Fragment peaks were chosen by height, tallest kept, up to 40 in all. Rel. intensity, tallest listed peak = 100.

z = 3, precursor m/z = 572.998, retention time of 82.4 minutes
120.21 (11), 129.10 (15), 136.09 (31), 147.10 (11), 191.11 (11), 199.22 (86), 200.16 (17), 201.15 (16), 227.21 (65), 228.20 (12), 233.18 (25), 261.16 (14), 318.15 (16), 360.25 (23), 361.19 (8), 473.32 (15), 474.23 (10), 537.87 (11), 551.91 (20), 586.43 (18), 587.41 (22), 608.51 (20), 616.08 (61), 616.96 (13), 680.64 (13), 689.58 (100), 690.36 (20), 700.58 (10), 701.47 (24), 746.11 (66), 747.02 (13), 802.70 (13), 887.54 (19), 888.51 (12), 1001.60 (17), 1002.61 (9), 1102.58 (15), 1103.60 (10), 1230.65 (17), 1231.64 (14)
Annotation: y1 147.10 | y3 360.25 | y4 473.32 | y5 586.43 | y6 701.47 | y7 887.54 | y8 1001.60 | y9 1102.58 | y9^2 551.91 | y11 1230.65 | y11^2 616.08 | y12^2 689.58 | y13^2 746.11 | y14^2 802.70 | b2 227.21 | y1-18 129.10 | a2 199.22 | y10^2 or a6 587.41 | imm F 120.21 | y3 13C 361.19 | y7 13C 888.51 | y8 13C 1002.61 | y9 13C 1103.60 | y11 13C 1231.64
Candidates, best first: {"LLIFGATNWDLIGRK": "99%"}
Cleavages seen: 12 of 14
Species: Mus musculus
Termini: one end was not made by the enzyme

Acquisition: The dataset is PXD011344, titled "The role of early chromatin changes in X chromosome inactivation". Biological source: Mus musculus. Experimental condition: strain: TX1072 female embryonic stem cell line or derived clone; material: embryonic stem cell nuclear extract; extract: anti-FLAG immunoprecipitation, on-bead digest. The proteins had been digested by trypsin. For these measurements the instrument was Orbitrap Fusion and fragmentation was done by HCD. Fragments were measured at unit resolution, so match them within 0.5 m/z.